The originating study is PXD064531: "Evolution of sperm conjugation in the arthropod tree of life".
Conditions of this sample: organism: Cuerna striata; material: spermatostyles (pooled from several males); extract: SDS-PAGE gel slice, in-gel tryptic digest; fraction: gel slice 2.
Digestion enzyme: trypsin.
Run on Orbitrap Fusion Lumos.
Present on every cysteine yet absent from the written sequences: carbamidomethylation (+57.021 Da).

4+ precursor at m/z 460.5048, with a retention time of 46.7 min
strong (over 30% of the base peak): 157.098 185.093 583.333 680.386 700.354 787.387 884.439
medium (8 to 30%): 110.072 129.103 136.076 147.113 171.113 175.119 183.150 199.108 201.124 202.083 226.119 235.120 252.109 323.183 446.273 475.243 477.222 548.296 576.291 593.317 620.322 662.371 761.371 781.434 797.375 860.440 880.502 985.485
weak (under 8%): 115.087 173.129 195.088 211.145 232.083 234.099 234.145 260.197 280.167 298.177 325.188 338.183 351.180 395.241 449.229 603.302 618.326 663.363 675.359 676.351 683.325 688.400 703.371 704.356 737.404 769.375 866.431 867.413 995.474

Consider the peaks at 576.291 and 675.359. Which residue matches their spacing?
The interval measures 99.068 and matches valine (V), residue mass 99.068.

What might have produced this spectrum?
VGGHPQVQGVVTPHGTIR
Match confidence: firm

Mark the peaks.
175.119 y1; 446.273 y4; 583.333 y5; 680.386 y6; 781.434 y7; 880.502 y8; 157.098 b2; 351.180 b4; 576.291 b6; 675.359 b7; 338.183 b7(2+); 860.440 b9; 662.371 y6-H2O; 663.363 y6-NH3; 129.103 a2; 323.183 a4; 548.296 a6; 252.109 int GGH; 280.167 int VTP-H2O; 298.177 int VTP; 325.188 int PQV; 110.072 imm H

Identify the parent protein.
Sarcosine dehydrogenase, mitochondrial (g.16468, A0A1B6G339, Cuerna arida), residues 12 to 29.

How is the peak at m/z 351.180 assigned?
For m/z 351.180, the assignment is b4: the first 4 residues (VGGH), charge 1+.

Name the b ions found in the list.
b2, b4, b6, b7 and b9.

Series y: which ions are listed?
y1, y4, y5, y6, y7 and y8.